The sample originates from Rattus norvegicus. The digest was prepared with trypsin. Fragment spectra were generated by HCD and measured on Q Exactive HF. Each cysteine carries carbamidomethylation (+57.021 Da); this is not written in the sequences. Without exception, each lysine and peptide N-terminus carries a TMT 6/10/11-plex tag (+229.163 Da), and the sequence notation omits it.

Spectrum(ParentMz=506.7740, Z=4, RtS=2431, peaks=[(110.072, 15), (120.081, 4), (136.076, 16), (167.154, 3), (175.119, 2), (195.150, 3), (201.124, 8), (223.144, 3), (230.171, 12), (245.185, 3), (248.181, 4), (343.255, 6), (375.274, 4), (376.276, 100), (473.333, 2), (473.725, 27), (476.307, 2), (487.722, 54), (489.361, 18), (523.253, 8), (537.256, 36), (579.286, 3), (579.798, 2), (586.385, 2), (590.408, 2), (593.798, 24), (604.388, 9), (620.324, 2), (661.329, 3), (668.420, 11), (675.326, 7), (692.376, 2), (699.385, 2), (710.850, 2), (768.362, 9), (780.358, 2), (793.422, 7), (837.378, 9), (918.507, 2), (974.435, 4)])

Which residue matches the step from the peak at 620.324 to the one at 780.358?
The interval measures 160.034 and matches cysteine (C) with carbamidomethylation, residue mass 160.031.

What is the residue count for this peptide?
The peptide has 13 residues.

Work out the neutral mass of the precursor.
2023.067 Da. Working: subtract the proton mass 1.00728 from the m/z, then multiply by 4.

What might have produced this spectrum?
FNECGHVLYADIK
ID confidence: 99%
Alternatives: -

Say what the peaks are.
110.072 is H immonium | 120.081 is F immonium | 136.076 is Y immonium | 230.171 is intact tag | 245.185 is y2++ | 376.276 is y1 | 487.722 is b6++ | 489.361 is y2 | 537.256 is b7++ | 593.798 is b8++ | 604.388 is y3 | 620.324 is b3 | 675.326 is b9++ | 710.850 is b10++ | 768.362 is b11++ | 780.358 is b4 | 837.378 is b5 | 974.435 is b6

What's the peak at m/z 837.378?
m/z 837.378 is assigned as b5, that is, the first 5 residues (FNECG), charge 1+.

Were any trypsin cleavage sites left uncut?
Count: 0.